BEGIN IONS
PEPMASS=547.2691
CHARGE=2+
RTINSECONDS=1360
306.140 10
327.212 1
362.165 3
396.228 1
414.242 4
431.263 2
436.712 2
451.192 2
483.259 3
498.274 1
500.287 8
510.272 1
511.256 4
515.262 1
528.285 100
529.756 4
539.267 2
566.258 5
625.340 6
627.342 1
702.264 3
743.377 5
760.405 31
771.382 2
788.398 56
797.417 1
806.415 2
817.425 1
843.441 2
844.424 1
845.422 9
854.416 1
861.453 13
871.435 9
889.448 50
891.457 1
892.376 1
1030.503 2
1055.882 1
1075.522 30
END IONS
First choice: RVASNPYTW (99%)
Modified residues: none
Elemental formula: C50H72N14O14
Theoretical neutral mass: 1092.5352 Da
Cleavages seen: 6 of 8
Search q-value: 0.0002
Protein: Spectrin alpha chain, non-erythrocytic 1 (SPTAN1, Q13813)
Residues: 2161-2169
Order not shown by the fragments: R1-A3
Assignments: 306.14 [y2], 566.26 [y4], 327.21 [b3], 414.24 [b4], 528.29 [b5], 625.34 [b6], 788.40 [b7], 889.45 [b8], 451.19 [y3-H2O], 396.23 [b4-H2O], 510.27 [b5-H2O], 511.26 [b5-NH3], 771.38 [b7-NH3], 871.44 [b8-H2O], 436.71 [b8-NH3^2], 500.29 [a5], 760.41 [a7], 861.45 [a8], 362.17 [int. PYT]

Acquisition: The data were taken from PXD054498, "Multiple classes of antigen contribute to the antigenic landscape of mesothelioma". The sample is from Homo sapiens. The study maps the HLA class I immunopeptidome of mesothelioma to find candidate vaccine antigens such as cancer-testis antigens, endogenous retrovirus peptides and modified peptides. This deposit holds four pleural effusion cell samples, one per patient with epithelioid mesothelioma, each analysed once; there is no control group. Conditions of this sample: material: pleural effusion cells; clinical group: epithelioid malignant pleural mesothelioma; extract: HLA class I peptides (W6/32 immunoprecipitation). Protease digestion: not performed. These spectra were measured on Bruker Daltonics timsTOF series.